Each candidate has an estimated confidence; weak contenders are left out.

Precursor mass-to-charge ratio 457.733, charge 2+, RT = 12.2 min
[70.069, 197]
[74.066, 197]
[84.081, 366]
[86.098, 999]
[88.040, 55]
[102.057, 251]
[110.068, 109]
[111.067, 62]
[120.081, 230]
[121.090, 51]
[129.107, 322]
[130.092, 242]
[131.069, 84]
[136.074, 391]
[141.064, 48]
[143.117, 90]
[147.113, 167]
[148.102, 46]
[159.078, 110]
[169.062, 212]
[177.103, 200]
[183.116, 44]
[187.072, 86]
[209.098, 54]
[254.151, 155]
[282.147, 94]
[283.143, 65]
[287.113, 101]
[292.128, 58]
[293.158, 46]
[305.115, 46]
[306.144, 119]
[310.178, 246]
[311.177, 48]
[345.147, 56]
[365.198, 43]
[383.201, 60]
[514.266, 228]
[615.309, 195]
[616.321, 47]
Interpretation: EGITGFYK
Confidence: very high, 99%
Elemental formula: C43H63N9O13
Calculated monoisotopic mass: 913.4545 Da
Backbone bonds with an ion: 5 of 7
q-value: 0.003
Protein's organism: Apis mellifera
Neutral mass: 913.451 Da
Peptide ends: one end was not made by the enzyme
Residues whose order the peaks leave open: E1-G2, G5-F6
Annotated peaks:
- immonium L/I, 86.098
- immonium Y, 136.074
- immonium K-NH3, 84.081
- a1+, 102.057
- y2+, 310.178
- immonium F, 120.081
- y4+, 514.266
- b2-H2O+, 169.062
- y5+, 615.309
- y1+, 147.113
- int(TGF), 306.144
- a2+, 159.078
- b3-H2O+, 282.147
- b2+, 187.072
- y2+ isotope, 311.177
- y5+ isotope, 616.321

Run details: The sample was sourced from Apis mellifera. The study catalogues the proteins of honeybee sperm. Sperm was separated from seminal fluid of pooled ejaculates from sexually mature males and analysed by 2D PAGE with LC-MS of spots and by gel-free MudPIT. Recorded for this sample: material: sperm; time: adult male, 2-3 weeks after emergence; method: MudPIT, strong cation exchange then C18, Agilent QTOF. The proteins were cleaved with trypsin.